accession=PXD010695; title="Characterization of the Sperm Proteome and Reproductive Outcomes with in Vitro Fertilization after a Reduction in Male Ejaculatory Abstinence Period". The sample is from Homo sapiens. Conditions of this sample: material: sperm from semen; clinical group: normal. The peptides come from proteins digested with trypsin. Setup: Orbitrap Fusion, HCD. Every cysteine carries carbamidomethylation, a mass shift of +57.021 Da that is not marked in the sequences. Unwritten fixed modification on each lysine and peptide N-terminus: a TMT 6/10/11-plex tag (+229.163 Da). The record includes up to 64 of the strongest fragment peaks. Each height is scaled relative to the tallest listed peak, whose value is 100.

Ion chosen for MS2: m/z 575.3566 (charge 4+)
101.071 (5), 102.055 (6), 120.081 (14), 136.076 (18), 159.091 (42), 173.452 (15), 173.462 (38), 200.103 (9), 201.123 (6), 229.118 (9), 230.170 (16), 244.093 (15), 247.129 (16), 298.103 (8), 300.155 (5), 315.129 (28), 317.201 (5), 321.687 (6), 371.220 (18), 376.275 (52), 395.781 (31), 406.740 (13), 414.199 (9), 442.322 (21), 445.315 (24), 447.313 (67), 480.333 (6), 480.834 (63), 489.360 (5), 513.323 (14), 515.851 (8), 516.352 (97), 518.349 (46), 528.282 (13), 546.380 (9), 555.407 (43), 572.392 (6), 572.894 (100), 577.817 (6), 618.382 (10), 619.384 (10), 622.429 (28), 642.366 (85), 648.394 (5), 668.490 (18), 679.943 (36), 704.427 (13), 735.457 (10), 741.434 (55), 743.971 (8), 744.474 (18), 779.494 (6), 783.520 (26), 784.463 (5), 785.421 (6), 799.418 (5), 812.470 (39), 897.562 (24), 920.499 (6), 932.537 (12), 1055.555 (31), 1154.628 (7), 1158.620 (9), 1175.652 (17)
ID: SPVEVAQDVLAAVGKK
How sure: 99%
PTMs: only the fixed ones; Chemical formula: C95[13C]12H183N22[15N]3O29; Calculated monoisotopic mass: 2297.3927 Da; Error: +2.0 ppm; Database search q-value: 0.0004; Organism: Homo sapiens; Neutral mass: 2297.397 Da; Order taken from the database: P2-V3, G14-K15
Fragment annotation: 101.071 -> imm. Q | 102.055 -> imm. E | 200.103 -> int. AQ | 201.123 -> int. VE-CO | 229.118 -> int. VE | 230.170 -> tag ion | 244.093 -> int. QD | 300.155 -> int. EVA | 315.129 -> int. AQD | 317.201 -> b1 | 376.275 -> y1 | 395.781 -> y3^2 | 414.199 -> int. VAQD | 445.315 -> y4^2 | 480.834 -> y5^2 | 513.323 -> b3 | 516.352 -> y6^2 | 572.894 -> y7^2 | 622.429 -> y8^2 | 642.366 -> b4 | 679.943 -> y9^2 | 735.457 -> y10-NH3^2 | 741.434 -> b5 | 743.971 -> y10^2 | 779.494 -> y11^2 | 812.470 -> b6 | 1055.555 -> b8 | 1154.628 -> b9